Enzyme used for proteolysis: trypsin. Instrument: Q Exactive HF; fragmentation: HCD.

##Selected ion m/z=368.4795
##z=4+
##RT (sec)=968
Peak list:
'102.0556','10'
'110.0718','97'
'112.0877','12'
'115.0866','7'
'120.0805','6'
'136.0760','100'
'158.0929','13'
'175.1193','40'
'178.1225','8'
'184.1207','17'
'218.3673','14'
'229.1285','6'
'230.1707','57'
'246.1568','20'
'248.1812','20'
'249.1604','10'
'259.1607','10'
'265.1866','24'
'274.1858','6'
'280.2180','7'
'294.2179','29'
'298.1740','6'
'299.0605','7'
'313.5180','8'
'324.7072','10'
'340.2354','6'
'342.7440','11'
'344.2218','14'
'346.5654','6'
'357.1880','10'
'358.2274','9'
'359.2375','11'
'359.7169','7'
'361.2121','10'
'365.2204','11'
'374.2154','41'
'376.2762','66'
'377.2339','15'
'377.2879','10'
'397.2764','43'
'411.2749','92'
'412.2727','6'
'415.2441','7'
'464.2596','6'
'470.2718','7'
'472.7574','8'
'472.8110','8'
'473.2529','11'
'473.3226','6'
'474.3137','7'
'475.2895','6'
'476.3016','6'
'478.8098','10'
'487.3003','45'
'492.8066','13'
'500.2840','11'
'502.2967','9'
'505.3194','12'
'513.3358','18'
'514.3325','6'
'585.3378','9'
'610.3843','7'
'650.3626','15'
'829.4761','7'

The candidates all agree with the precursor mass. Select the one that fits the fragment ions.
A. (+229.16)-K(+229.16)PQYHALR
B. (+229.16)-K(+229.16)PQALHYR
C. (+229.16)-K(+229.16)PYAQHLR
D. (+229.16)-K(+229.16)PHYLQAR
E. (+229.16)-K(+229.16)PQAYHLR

D, i.e. (+229.16)-K(+229.16)PHYLQAR. The b and y ions that match come to 4 for A, 3 for B, 3 for C, 9 for D and 3 for E.

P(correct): 0.99
Ion assignments: 110.07 imm H, 112.09 imm R-NH3, 136.08 imm Y, 158.09 y1-NH3, 175.12 y1, 229.13 y2-NH3, 230.17 whole tag, 246.16 y2, 294.22 b1++, 342.74 b2++, 357.19 y3-NH3, 374.22 y3, 411.27 b3++, 470.27 y4-NH3, 487.30 y4, 492.81 b4++, 650.36 y5